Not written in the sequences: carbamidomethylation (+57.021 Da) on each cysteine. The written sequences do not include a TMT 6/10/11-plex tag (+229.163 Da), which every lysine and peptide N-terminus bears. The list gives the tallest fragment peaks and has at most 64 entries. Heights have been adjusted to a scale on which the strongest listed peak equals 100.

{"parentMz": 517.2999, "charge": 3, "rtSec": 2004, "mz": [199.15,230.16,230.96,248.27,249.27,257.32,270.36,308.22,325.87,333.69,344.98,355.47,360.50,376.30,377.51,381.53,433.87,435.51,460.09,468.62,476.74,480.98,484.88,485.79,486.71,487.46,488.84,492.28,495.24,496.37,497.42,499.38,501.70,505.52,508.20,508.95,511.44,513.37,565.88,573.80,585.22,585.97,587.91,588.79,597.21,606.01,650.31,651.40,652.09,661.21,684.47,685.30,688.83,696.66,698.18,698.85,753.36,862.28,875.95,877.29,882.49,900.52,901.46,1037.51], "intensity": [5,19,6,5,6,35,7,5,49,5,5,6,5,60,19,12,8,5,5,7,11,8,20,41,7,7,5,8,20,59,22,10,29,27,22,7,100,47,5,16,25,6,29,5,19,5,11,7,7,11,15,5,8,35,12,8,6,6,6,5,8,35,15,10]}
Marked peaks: 376.30 y1 +K, 513.37 y2 +H, 257.32 y2++, 650.31 y3 +H, 325.87 y3++, 433.87 y5++ +SE, 597.21 y9++, 684.47 b5, 900.52 b7 +SE, 1037.51 b8 +H, 496.37 y2-NH3, 333.69 b5-H2O++, 882.49 b7-H2O, 587.91 b9++ or y9-H2O++, 511.44 p-H2O+++, 497.42 y2-NH3 isotope, 685.30 b5 isotope, 901.46 b7 isotope
Interpretation: QGAVVSEHHK (0.99)
Modifications: only the fixed ones
Chemical formula: C62[13C]8H114N18[15N]2O19
Mass error: +0.0 ppm
Matched intensity: 51%
From protein: Uncharacterized protein (PAPYR_7464, A0ABQ8UD36)
Location: 217-226
Observed mass: 1548.878 Da
Residues whose order the peaks leave open: G2-V5, S6-E7

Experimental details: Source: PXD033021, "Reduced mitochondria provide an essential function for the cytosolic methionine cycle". Species sampled: Paratrimastix pyriformis. The sample: material: cells; tmt channels: differential centrifugation subcellular fractions (LOPIT). The sample was digested using trypsin. These are CID spectra acquired on Orbitrap Fusion. The fragment scans are low resolution (about ±0.5 m/z).